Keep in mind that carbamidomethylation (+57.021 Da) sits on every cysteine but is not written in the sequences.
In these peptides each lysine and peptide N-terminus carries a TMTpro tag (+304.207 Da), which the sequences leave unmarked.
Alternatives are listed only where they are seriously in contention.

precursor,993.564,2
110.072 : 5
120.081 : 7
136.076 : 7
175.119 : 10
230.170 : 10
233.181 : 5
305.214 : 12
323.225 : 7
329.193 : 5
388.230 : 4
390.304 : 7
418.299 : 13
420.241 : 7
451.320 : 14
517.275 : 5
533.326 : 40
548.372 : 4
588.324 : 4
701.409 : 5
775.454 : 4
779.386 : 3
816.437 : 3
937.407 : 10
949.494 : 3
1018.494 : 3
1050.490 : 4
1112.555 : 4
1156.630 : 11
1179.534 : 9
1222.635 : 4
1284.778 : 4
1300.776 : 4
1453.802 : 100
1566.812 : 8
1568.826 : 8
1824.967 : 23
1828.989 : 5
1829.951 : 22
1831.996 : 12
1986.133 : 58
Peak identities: 175.12 = y1 +R, 388.23 = y3 +NV, 517.28 = y4 +E, 1156.63 = y10, 1453.80 = y13 +PSI, 1568.83 = y14 +D, 418.30 = b1 +L, 533.33 = b2 +D, 390.30 = a1, 305.21 = cleaved tag
Call: LDPSIGLQIVEENVR 90%
PTMs: only the fixed ones; Chemical formula: C81[13C]7H149N21[15N]2O28; Share of listed intensity explained: 44%; Cleavages seen: 6 of 14; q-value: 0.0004; Taxon: Python bivittatus; Order taken from the database: P3-I5, G6-E11, N13-V14

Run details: The sample derives from Python bivittatus. Experimental condition: material: heart ventricle tissue; mixed: pooled feeding timepoints (TMT multiplex). Protease for the digest: trypsin. The mass spectrometer was Q Exactive HF-X. Peaks come from MaxQuant's processed lists, in which most multiply charged fragments are given as 1+.